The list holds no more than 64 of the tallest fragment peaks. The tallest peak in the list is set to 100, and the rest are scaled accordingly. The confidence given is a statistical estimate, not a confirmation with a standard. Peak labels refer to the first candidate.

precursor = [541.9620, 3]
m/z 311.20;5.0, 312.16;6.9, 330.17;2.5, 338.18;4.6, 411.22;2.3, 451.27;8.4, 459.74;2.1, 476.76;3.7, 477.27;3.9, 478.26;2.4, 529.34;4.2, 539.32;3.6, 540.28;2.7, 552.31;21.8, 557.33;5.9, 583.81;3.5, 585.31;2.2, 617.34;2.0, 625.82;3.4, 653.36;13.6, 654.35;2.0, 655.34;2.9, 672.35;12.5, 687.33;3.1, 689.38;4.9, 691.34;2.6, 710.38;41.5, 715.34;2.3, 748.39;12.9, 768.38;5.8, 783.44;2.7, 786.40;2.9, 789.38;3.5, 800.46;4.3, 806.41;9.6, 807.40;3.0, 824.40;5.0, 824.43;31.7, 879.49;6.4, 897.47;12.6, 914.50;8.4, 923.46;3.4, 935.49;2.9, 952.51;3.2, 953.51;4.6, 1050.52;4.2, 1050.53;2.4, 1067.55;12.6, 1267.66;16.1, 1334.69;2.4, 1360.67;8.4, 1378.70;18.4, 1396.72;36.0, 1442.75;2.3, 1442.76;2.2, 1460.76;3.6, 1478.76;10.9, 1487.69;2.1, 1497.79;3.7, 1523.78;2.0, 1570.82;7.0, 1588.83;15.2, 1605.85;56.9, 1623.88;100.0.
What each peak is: 338.18 (y2 +YR), 451.27 (y3 +L), 552.31 (y4 +T), 653.36 (y5 +T), 710.38 (y6 +G), 824.43 (y7 +N), 952.51 (y8 +K), 476.76 (y8²⁺), 1067.55 (y9 +D), 583.81 (y10²⁺ +V), 1267.66 (y11 +T), 1396.72 (y12 +E), 748.39 (y13²⁺ +V), 557.33 (b5), 672.35 (b6 +D), 800.46 (b7 +K), 914.50 (b8 +N), 806.41 (y7-H2O), 807.40 (y7-NH3), 935.49 (y8-NH3), 1050.52 (y9-NH3), 625.82 (y11-NH3²⁺), 1378.70 (y12-H2O), 1478.76 (y13-NH3), 539.32 (b5-H2O), 654.35 (b6-H2O), 655.34 (b6-NH3), 897.47 (b8-NH3), 953.51 (b9-H2O), 529.34 (a5), 1623.88 (precursor), 312.16 (internal VET-H2O), 330.17 (internal VET)
Sequences that fit:
#1 KVETVDKNGTTLYR: 0.99
Mods: none; Mass error: +0.9 ppm; Explained intensity: 71%; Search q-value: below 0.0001; Protein: Cell division protein FtsN (ftsN, B8GX61); Species: Caulobacter vibrioides; Neutral mass: 1622.864 Da

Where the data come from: Sampled organism(s): Caulobacter vibrioides NA1000. The sample: strain: NA1000; material: whole cells. Protease: trypsin. MS used: timsTOF Pro.